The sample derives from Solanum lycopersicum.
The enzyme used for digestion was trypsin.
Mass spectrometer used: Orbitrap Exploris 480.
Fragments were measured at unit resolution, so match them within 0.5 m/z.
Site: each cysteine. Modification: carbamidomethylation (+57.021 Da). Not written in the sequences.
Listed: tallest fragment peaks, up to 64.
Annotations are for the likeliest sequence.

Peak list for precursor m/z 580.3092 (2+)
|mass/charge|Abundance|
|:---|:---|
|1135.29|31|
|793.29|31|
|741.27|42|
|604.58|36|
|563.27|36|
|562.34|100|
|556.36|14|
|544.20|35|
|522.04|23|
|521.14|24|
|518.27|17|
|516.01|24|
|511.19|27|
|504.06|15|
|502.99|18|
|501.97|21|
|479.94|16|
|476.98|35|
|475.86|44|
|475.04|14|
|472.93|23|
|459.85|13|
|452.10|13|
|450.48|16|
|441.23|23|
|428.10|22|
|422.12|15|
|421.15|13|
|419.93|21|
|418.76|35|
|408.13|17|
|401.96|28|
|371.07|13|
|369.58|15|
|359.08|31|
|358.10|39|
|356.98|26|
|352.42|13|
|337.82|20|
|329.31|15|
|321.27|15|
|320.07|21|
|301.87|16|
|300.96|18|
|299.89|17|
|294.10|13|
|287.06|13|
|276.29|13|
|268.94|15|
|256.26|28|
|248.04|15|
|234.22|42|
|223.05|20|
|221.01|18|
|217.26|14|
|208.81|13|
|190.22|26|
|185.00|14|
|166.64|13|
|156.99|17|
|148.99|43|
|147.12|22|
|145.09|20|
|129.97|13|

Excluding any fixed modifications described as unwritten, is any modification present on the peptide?
Negative.

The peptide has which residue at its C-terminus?
Residue: lysine (K).

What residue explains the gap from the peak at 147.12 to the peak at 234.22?
That is a gap of 87.10, so it matches serine (S) (residue mass 87.03).

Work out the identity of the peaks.
y1 147.12 | y2 234.22 | y6 604.58 | y7 741.27 | b3 256.26 | b5 556.36

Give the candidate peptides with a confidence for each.
AAIYHAGELSK, probability 0.98

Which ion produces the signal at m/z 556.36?
The ion b5 gives the peak at m/z 556.36; it corresponds to the first 5 residues (AAIYH), charge 1+.

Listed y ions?
y1, y2, y6 and y7.

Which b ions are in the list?
b3 and b5.